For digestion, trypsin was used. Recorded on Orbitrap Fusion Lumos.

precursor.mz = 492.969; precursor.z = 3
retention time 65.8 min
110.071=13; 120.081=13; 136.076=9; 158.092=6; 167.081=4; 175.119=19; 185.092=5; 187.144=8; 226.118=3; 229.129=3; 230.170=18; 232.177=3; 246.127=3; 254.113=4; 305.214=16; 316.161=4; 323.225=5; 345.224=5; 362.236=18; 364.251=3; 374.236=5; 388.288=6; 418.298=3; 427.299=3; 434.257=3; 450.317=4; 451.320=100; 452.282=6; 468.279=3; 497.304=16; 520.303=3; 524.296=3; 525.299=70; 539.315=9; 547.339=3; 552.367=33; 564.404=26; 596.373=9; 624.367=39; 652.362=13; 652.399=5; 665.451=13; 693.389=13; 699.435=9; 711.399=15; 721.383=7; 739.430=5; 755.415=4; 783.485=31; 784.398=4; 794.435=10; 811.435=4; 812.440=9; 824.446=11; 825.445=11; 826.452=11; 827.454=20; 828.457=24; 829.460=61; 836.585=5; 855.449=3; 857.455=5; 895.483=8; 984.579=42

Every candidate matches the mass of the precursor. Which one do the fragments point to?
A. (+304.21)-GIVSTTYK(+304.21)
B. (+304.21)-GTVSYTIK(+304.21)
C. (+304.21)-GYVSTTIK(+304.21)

Option C, (+304.21)-GYVSTTIK(+304.21). Matches (b and y ions) = 2 for A, 5 for B and 8 for C.

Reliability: 0.99
Fragment matches:
- 136.076: imm. Y
- 305.214: cleaved tag
- 362.236: b1+
- 451.320: y1+
- 497.304: a2+
- 525.299: b2+
- 564.404: y2+
- 596.373: a3+
- 624.367: b3+
- 665.451: y3+
- 693.389: b4-H2O+
- 711.399: b4+
- 794.435: b5-H2O+
- 812.440: b5+
- 895.483: b6-H2O+